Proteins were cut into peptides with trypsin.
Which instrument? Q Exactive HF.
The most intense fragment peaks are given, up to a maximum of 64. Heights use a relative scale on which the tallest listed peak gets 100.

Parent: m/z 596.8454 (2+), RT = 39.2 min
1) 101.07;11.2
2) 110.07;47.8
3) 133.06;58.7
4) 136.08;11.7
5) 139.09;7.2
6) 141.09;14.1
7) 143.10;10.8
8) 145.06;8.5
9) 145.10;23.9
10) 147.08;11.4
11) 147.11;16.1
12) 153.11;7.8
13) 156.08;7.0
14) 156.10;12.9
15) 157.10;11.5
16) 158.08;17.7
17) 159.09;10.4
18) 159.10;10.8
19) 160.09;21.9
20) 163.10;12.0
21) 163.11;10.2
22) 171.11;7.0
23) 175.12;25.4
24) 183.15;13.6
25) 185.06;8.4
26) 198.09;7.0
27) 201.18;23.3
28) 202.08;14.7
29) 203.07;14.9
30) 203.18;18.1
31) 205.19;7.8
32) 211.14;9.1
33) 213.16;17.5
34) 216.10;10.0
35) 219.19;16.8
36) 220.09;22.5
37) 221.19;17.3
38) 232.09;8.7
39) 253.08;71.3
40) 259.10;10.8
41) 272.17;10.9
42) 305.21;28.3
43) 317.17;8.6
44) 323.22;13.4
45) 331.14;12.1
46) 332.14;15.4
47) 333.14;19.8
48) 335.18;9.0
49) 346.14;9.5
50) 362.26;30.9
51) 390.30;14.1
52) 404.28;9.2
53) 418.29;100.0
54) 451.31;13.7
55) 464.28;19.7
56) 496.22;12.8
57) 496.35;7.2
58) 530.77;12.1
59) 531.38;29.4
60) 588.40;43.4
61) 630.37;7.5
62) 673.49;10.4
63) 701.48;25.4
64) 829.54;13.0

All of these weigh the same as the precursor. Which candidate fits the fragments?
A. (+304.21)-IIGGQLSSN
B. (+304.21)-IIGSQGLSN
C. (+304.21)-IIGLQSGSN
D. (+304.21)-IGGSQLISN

Which one? C, (+304.21)-IIGLQSGSN.

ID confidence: almost certain
Assignments: 101.07 is imm(Q) | 133.06 is y1 | 202.08 is y2-H2O | 203.07 is y2-NH3 | 220.09 is y2 | 232.09 is internal SGS | 259.10 is y3-H2O | 346.14 is y4-H2O | 390.30 is a1 | 418.29 is b1 | 531.38 is b2 | 588.40 is b3 | 673.49 is a4 | 701.48 is b4 | 829.54 is b5